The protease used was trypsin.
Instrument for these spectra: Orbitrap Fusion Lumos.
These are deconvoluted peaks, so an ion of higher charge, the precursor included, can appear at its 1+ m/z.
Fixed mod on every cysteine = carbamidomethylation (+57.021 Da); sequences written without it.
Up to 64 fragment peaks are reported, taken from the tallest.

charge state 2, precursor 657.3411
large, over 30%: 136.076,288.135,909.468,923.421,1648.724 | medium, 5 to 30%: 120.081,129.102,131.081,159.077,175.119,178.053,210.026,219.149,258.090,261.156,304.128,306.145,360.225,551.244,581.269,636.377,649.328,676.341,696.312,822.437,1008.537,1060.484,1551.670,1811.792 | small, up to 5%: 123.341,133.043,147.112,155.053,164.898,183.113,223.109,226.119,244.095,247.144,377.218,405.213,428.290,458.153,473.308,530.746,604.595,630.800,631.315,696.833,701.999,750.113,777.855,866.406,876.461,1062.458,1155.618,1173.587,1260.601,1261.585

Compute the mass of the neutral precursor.
Take the m/z, subtract 1.00728, multiply what remains by 2, and you get 1312.668 Da.

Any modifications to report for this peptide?
No, none to report.

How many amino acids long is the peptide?
A total of 12 residues.

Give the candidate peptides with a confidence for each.
  GTFVSGEYLVNK (almost certain)

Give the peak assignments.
[(147.112, "y1"), (261.156, "y2"), (360.225, "y3"), (473.308, "y4"), (636.377, "y5"), (822.437, "y7"), (909.468, "y8"), (1008.537, "y9"), (159.077, "b2"), (306.145, "b3"), (405.213, "b4"), (129.102, "y1-H2O"), (288.135, "b3-H2O"), (131.081, "a2"), (377.218, "a4"), (219.149, "int. FV-CO"), (247.144, "int. FV"), (120.081, "F immonium"), (136.076, "Y immonium")]

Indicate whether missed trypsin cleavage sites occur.
There are none.

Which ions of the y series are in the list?
y1, y2, y3, y4, y5, y7, y8 and y9.